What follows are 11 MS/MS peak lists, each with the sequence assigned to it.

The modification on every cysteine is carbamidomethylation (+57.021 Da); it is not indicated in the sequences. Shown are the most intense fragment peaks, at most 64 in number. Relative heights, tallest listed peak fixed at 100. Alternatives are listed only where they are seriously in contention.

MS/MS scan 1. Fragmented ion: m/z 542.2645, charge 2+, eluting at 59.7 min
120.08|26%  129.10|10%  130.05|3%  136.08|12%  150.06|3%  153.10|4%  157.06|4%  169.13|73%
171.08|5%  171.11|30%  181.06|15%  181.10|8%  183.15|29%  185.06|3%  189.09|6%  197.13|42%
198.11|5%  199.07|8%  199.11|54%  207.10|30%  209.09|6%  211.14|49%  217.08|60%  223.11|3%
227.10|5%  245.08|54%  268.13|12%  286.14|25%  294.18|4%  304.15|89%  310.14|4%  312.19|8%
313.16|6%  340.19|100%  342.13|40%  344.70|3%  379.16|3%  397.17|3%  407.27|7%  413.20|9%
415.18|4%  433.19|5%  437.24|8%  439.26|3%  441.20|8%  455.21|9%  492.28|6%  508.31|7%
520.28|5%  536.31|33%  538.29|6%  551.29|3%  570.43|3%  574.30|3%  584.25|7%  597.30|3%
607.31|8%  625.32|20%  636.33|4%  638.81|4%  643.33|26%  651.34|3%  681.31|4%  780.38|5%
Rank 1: DEPVPLEPTS, probability 99%
Calculated monoisotopic mass: 1082.5132 Da
Precursor mass error: +1.2 ppm
Matched intensity: 52%
Residues the ladder does not order: D1-E2, P5-L6, T9-S10
Peak labels: int(PLE) at 340.19, y3 at 304.15, a2 at 217.08, b2 at 245.08, b3 at 342.13, int(PVPLE) at 536.31, y2 at 207.10, y6 at 643.33, y3-H2O at 286.14, y6-H2O at 625.32, a4 at 413.20, b4 at 441.20, int(PLEP) at 437.24, int(PVPL) at 407.27, y2-H2O at 189.09, int(PLEPT) at 538.29, b7 at 780.38, y4 at 433.19, int(PVP) at 294.18, y4-H2O at 415.18, b6 at 651.34, int(VPLE) at 439.26

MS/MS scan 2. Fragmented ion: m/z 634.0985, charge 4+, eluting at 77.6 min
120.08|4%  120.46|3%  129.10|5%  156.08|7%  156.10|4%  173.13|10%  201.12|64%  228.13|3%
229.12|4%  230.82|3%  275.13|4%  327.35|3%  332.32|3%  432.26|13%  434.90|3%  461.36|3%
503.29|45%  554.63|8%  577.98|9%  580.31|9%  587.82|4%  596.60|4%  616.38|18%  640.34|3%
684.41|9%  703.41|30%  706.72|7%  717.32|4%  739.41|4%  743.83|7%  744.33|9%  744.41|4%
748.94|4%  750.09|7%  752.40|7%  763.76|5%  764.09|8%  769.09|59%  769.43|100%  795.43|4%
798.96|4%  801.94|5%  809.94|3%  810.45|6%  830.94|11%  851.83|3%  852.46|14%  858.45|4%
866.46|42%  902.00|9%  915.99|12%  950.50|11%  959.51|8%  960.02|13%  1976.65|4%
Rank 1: DIGHRVCVTQPRVAAAVSLASRVA, probability 90%
Calculated monoisotopic mass: 2532.3707 Da
Precursor mass error: -2.3 ppm
Matched intensity: 71%
Protein match: RNA helicase (LOC113505071, A0A7E5WRY1)
Residues the ladder does not order: D1-I2, H4-V8, T9-Q10, P11-A14, S21-A24
Peak labels: y22^3+ iso1 at 769.43, a2 at 201.12, y22^3+ at 769.09, y5 at 503.29, b16^2+ at 866.46, y7 at 703.41, y6 at 616.38, y4 at 432.26, b18^2+ iso1 at 960.02, b17^2+ at 915.99, b18-H2O^2+ at 950.50, b15^2+ at 830.94, b16^3+ at 577.98, y14^2+ at 684.41, b18^2+ at 959.51, y21^3+ at 750.09, b14^2+ at 795.43, b2 at 229.12, y16^2+ at 798.96

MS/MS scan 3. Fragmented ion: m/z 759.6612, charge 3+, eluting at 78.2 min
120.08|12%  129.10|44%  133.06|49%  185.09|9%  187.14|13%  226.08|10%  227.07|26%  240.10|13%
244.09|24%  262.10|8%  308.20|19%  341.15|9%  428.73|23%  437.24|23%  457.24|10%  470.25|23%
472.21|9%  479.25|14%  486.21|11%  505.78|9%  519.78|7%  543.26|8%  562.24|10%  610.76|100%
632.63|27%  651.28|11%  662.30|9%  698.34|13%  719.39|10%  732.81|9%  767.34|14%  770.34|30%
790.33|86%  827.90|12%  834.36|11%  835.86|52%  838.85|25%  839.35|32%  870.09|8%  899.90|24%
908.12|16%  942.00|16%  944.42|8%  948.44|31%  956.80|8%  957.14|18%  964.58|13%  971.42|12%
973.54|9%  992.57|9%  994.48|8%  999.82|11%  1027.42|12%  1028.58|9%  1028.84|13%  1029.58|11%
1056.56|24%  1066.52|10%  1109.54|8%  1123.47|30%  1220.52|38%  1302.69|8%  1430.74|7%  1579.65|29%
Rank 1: DRCPASFHLGCYDPPLEEN, probability 99%
Calculated monoisotopic mass: 2275.9627 Da
Precursor mass error: -0.4 ppm
Matched intensity: 31%
Protein match: PHD finger protein 12 (LOC113503121, A0A7E5WKU5)
Residues the ladder does not order: D1-F7, L9-C11, P15-E17
Peak labels: b13^2+ at 790.33, y1 at 133.06, b14^2+ iso1 at 839.35, b13 at 1579.65, b14^2+ at 838.85, y2-H2O at 244.09, int(PPLE) at 437.24, int(PPL) at 308.20, y6 at 698.34, b8 at 971.42, immonium F at 120.08, b7 at 834.36, b8^2+ at 486.21, b11^2+ at 651.28, b12^2+ at 732.81, y2 at 262.10

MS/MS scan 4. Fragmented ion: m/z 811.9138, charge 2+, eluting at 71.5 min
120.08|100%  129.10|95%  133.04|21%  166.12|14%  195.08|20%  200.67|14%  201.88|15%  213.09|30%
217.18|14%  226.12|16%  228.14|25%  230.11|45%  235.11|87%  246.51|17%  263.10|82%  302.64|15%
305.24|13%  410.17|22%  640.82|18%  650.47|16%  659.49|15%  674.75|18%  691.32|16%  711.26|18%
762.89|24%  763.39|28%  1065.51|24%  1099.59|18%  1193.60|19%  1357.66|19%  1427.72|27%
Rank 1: DFFNGKELNKSINP, probability 99%
Calculated monoisotopic mass: 1621.8100 Da
Precursor mass error: +1.9 ppm
Matched intensity: 52%
Residues the ladder does not order: D1-F2, N4-N9, N13-P14
Peak labels: immonium F at 120.08, a2 at 235.11, b2 at 263.10, y2 at 230.11, y2-NH3 at 213.09, int(LN) at 228.14, b9 at 1065.51, b3 at 410.17, b10 at 1193.60, b11^2+ at 640.82, b6-H2O at 691.32

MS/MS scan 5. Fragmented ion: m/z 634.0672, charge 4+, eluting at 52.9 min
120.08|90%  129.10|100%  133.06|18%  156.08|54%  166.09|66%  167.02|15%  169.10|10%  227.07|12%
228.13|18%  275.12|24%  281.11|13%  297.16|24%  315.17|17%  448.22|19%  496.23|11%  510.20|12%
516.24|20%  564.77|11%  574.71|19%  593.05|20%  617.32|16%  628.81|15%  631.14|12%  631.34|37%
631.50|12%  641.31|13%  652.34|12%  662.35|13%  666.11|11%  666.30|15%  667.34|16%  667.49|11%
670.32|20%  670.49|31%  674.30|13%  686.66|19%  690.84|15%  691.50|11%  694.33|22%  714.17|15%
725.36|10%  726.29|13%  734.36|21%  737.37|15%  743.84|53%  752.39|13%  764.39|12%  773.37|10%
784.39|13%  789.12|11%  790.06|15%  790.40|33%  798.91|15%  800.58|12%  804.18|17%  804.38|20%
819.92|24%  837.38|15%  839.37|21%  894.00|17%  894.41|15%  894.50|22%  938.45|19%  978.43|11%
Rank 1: DQHEKKEPSTTVSKVLKSDDDF, probability 90%
Calculated monoisotopic mass: 2532.2344 Da
Precursor mass error: +2.1 ppm
Matched intensity: 30%
Protein match: Uncharacterized protein LOC113508942 isoform X1 (LOC113508942, A0A7E5X5Q3)
Residues the ladder does not order: D1-E4, K5-E7, P8-T11, K17-D20
Peak labels: immonium F at 120.08, y1 at 166.09, b21^3+ iso1 at 790.40, y15^2+ at 819.92, b13^2+ at 734.36, y7 at 839.37, b7^2+ at 448.22, y8 at 938.45, b12^2+ at 690.84, b21^3+ at 790.06, b11^2+ at 641.31, y6 at 726.29, y2 at 281.11, b2-NH3 at 227.07, b4 at 510.20, b13-H2O^2+ at 725.36

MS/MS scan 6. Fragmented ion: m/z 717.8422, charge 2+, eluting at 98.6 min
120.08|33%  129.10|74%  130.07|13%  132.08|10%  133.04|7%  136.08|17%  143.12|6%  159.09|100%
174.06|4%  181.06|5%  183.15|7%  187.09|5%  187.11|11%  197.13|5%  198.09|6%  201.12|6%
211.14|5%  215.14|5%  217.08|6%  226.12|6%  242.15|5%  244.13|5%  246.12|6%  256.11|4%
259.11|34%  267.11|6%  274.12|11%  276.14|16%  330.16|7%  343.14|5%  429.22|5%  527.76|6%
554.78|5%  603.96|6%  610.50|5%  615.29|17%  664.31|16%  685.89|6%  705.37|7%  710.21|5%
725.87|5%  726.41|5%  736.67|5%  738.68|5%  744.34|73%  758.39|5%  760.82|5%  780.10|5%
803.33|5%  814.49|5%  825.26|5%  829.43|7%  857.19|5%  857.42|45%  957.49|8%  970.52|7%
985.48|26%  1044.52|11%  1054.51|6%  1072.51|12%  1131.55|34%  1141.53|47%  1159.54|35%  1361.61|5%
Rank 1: (ac)-MRVADEIQSSWA, probability 90%
Calculated monoisotopic mass: 1433.6609 Da
Precursor mass error: +6.2 ppm
Matched intensity: 57%
Protein match: Eukaryotic translation initiation factor 3 subunit G (LOC113494963, A0A7E5VLY5)
Residues the ladder does not order: V3-D5, W11-A12
Peak labels: immonium W at 159.09, b6 at 744.34, b10-H2O at 1141.53, b7 at 857.42, b10 at 1159.54, a10 at 1131.55, b8 at 985.48, b5 at 615.29, b11-H2O^2+ at 664.31, y2 at 276.14, b9 at 1072.51, int(SW) at 274.12, a9 at 1044.52, a8 at 957.49, b2 at 330.16, a7 at 829.43, b9-H2O^2+ at 527.76, b9-H2O at 1054.51, int(SW-CO) at 246.12, b7^2+ at 429.22, int(IQ) at 242.15, int(SW-H2O) at 256.11, b1 at 174.06

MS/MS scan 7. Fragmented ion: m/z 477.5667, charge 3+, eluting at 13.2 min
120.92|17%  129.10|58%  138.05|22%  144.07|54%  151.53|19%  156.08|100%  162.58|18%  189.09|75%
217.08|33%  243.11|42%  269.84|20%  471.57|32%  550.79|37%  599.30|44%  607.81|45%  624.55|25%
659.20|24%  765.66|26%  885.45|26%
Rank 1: DTNSKKDASQLSH, probability 90%
Calculated monoisotopic mass: 1429.6797 Da
Precursor mass error: -1.0 ppm
Matched intensity: 61%
Protein match: Zinc finger protein 91-like isoform X1 (LOC113500940, A0A7E5WAF0)
Residues the ladder does not order: D1-T2, S4-K5, K6-L11
Peak labels: y1 at 156.08, a2 at 189.09, y11^2+ at 607.81, y11-NH3^2+ at 599.30, y2 at 243.11, y10^2+ at 550.79, b2 at 217.08, precursor-H2O^3+ at 471.57, y8 at 885.45

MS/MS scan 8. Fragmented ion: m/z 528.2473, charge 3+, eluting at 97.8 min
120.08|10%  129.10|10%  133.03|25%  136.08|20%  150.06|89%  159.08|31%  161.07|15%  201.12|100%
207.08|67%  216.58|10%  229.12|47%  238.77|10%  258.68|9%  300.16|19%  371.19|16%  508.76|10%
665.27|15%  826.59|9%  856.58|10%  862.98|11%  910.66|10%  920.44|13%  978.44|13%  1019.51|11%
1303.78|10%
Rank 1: DLAALEKDYEEVGM, probability 90%
Calculated monoisotopic mass: 1581.7232 Da
Precursor mass error: -2.0 ppm
Matched intensity: 63%
Residues the ladder does not order: D1-L2, L5-Y9, E10-V12
Peak labels: a2 at 201.12, y1 at 150.06, y2 at 207.08, b2 at 229.12, immonium Y at 136.08, b3 at 300.16, b4 at 371.19, b9 at 1019.51

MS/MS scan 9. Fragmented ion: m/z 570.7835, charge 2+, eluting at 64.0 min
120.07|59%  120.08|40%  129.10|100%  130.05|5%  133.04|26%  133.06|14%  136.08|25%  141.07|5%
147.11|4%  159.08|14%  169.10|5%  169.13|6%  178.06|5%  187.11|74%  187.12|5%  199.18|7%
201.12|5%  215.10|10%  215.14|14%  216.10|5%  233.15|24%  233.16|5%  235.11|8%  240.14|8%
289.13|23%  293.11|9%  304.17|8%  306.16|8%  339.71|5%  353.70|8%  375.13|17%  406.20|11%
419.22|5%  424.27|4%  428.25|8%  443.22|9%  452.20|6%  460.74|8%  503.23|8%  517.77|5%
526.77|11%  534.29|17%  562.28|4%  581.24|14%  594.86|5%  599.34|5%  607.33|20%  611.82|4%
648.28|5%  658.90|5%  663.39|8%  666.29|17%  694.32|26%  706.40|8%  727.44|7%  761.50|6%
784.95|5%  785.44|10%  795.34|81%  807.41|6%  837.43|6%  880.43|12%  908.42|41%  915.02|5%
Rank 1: DVCKYEILT, probability 99%
Calculated monoisotopic mass: 1139.5533 Da
Precursor mass error: -0.7 ppm
Matched intensity: 49%
Protein match: Calsyntenin-1 (LOC113495942, A0A7E5VQW4)
Residues the ladder does not order: D1-V2
Peak labels: b6 at 795.34, a2 at 187.11, y1 at 120.07, b7 at 908.42, immonium C(cam) at 133.04, immonium Y at 136.08, y2 at 233.15, int(KYEI) at 534.29, b3 at 375.13, b5 at 666.29, y2-H2O at 215.14, int(CKYE) at 581.24, a7 at 880.43, int(YEI) at 406.20, b2 at 215.10, b4 at 503.23, int(CKY) at 452.20, b5-H2O at 648.28

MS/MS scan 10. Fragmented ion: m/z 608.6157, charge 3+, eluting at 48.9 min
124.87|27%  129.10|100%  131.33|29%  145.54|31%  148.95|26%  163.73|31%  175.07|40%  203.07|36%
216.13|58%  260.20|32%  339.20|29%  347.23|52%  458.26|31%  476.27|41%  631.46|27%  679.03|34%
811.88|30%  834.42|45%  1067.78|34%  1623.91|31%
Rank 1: DSLCKQEESGDVESKL, probability 90%
Calculated monoisotopic mass: 1822.8255 Da
Precursor mass error: -0.1 ppm
Matched intensity: 36%
Protein match: Uncharacterized protein LOC113494256 (LOC113494256, A0A7E5VJD6)
Residues the ladder does not order: D1-S2, L3-E8, S9-V12, K15-L16
Peak labels: y3 at 347.23, y8 at 834.42, y4 at 476.27, a2 at 175.07, b2 at 203.07, y2 at 260.20, y4-H2O at 458.26

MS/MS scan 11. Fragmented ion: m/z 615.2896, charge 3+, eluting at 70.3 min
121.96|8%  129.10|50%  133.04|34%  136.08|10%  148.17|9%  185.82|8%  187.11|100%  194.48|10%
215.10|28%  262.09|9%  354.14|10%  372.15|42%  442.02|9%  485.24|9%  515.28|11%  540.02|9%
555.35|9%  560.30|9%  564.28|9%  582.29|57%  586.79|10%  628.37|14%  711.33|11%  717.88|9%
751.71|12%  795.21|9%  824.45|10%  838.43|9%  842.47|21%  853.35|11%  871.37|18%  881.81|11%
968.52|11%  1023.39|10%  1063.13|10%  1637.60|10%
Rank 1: DVLKVGTEMCEPLHSE, probability 99%
Calculated monoisotopic mass: 1842.8492 Da
Precursor mass error: -1.2 ppm
Matched intensity: 59%
Protein match: non-specific serine/threonine protein kinase (LOC113507599, A0A7E5WZD4)
Residues the ladder does not order: D1-V2, L3-V5, G6-E8, H14-E16
Peak labels: a2 at 187.11, y5 at 582.29, y3 at 372.15, immonium C(cam) at 133.04, b2 at 215.10, b8 at 842.47, y7 at 871.37, y7-H2O at 853.35, y6 at 711.33, y3-H2O at 354.14, b8-H2O at 824.45, y4 at 485.24, y5-H2O at 564.28, b5 at 555.35

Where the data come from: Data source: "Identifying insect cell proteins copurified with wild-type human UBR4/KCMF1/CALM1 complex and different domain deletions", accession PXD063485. Taxon: Trichoplusia ni. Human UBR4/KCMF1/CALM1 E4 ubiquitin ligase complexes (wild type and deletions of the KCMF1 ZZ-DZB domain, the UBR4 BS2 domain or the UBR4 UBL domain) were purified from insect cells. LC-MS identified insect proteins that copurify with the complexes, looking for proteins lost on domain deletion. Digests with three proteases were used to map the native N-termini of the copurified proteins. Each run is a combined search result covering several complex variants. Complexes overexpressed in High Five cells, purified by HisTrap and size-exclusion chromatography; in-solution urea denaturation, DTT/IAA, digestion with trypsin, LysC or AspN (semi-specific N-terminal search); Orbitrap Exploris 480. Conditions of this sample: strain: High Five cells; material: purified recombinant human UBR4/KCMF1/CALM1 complex with copurified insect proteins; extract: HisTrap affinity and size-exclusion purification. Protease for the digest: Asp-N. Run on Orbitrap Exploris 480, fragmented with HCD.